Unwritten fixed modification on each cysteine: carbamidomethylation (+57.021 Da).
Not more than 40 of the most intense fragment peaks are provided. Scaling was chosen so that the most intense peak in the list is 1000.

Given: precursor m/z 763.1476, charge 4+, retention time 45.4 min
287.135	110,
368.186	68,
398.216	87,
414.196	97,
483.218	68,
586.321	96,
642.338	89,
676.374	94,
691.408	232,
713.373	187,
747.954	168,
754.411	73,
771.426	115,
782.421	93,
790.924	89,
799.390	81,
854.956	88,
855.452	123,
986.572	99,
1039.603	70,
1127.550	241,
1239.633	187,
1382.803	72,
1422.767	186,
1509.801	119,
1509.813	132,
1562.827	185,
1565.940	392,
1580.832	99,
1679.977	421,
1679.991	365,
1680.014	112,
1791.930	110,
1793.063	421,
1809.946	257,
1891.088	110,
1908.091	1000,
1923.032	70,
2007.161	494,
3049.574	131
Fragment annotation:
* 287.135 = internal SAQ
* 398.216 = y4
* 642.338 = y6
* 676.374 = b13++
* 713.373 = y7
* 754.411 = b8-H2O
* 782.421 = b16-NH3++
* 790.924 = b16++
* 854.956 = b17++
* 855.452 = b17++ 13C
* 986.572 = b10
* 1127.550 = y11
* 1422.767 = b14
* 1509.801 = b15
* 1562.827 = b16-H2O
* 1580.832 = b16
* 1791.930 = b18-H2O
* 1809.946 = b18
* 1923.032 = b19
* 3049.574 = precursor
Likeliest peptide: RLGSTAVSITHDLASAQTIGDEIAMLHGGK (confidence 0.90)
Chemical formula: C129H217N39O44S | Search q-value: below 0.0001 | Protein match: Organic solvent resistance transport system ATP-binding protein (CCNA_03810, A0A0H3CG33) | Position in protein: 193-222 | Order not fixed by the main ion series: R1-T10, H11-L13, G20-I23, M25-L26, H27-K30

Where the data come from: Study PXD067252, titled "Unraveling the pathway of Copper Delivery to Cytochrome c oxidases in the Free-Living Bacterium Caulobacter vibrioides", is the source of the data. Material from Caulobacter vibrioides NA1000 was analysed. Peptides were produced with trypsin as the protease. The instrument used was timsTOF Pro.